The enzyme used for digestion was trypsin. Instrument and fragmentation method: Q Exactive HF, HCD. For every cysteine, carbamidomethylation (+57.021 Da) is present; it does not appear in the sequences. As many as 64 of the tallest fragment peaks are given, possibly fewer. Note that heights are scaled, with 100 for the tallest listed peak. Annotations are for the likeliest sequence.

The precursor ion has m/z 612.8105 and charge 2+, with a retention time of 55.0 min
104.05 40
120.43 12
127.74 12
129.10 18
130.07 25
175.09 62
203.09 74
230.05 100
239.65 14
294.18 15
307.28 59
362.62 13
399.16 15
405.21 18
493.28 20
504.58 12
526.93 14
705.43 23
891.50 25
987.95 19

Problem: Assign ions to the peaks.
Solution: 294.18 y2 +FK | 493.28 y4 +AQ | 705.43 y6 +VL | 891.50 y8 +AD | 203.09 b2 +MA | 129.10 y1-H2O | 405.21 y3-NH3 | 175.09 a2 | 104.05 immonium M

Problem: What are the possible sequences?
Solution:
  MAMADVLAQFK | 99%